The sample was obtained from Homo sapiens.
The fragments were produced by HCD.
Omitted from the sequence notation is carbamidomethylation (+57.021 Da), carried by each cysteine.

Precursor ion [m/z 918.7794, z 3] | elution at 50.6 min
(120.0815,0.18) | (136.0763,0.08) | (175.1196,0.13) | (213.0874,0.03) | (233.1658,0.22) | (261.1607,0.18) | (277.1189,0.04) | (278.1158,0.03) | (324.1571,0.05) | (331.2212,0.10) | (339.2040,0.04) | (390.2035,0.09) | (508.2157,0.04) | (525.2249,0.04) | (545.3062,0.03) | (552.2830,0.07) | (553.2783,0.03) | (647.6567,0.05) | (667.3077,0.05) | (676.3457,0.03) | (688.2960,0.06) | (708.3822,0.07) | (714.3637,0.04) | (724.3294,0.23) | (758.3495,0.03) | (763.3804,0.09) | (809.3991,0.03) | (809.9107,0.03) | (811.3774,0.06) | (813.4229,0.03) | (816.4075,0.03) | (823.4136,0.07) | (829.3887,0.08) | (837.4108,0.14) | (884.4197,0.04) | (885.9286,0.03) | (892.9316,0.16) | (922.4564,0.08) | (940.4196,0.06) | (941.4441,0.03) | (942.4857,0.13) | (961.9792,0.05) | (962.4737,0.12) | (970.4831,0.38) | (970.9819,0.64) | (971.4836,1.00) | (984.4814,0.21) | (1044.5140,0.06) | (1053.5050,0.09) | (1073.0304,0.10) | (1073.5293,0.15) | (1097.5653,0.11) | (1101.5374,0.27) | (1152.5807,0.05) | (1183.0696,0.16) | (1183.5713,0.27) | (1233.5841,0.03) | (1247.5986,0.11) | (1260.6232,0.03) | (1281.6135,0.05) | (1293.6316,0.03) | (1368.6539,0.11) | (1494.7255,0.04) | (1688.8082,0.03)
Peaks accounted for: {"120.0815": "F immonium", "136.0763": "Y immonium", "175.1196": "y1", "278.1158": "int YGG", "324.1571": "int PPE", "390.2035": "int LFE", "552.2830": "y4", "667.3077": "y5", "688.2960": "int PPESNY", "724.3294": "y6", "823.4136": "b7", "829.3887": "b14++", "837.4108": "y7", "884.4197": "y15-NH3++", "885.9286": "b15++", "892.9316": "y15++", "942.4857": "a8", "970.4831": "b8", "984.4814": "y8", "1044.5140": "b18++", "1097.5653": "y9", "1183.5713": "b20++", "1260.6232": "y10", "1281.6135": "b22-H2O++", "1293.6316": "b11"}
Best candidate: RLFEYGGFPPESNYLFLGDYVDR
Assignment confidence: high
Chemical formula: C130H180N30O37
Calculated monoisotopic mass: 2753.3126 Da
Share of listed intensity explained: 39%
Backbone bonds with an ion: 12 of 22
Measured neutral mass: 2753.316 Da